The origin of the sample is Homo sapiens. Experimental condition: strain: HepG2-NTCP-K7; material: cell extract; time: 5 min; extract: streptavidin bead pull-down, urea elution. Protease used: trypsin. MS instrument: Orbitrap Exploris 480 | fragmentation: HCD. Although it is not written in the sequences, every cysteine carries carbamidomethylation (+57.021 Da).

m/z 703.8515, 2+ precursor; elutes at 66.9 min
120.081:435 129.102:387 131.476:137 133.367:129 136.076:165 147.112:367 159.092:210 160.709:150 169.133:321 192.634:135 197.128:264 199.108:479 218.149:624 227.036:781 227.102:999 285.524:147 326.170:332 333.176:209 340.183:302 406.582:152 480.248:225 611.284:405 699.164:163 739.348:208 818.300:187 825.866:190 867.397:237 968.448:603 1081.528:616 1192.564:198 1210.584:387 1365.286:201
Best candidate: VPELTQQMFDAK 0.99
Molecular formula: C62H99N15O20S; Theoretical neutral mass: 1405.6912 Da; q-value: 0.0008; Observed mass: 1405.688 Da; Cleavage: one end was not made by the enzyme; Order taken from the database: V1-P2
Ions assigned:
m/z 147.112: y1 +K
m/z 218.149: y2 +A
m/z 333.176: y3 +D
m/z 480.248: y4 +F
m/z 611.284: y5 +M
m/z 739.348: y6 +Q
m/z 867.397: y7 +Q
m/z 968.448: y8 +T
m/z 1081.528: y9 +L
m/z 1210.584: y10 +E
m/z 197.128: b2 +VP
m/z 326.170: b3 +E
m/z 129.102: y1-H2O
m/z 1192.564: y10-H2O
m/z 169.133: a2
m/z 199.108: internal PE-CO
m/z 227.102: internal PE
m/z 340.183: internal PEL
m/z 120.081: imm(F)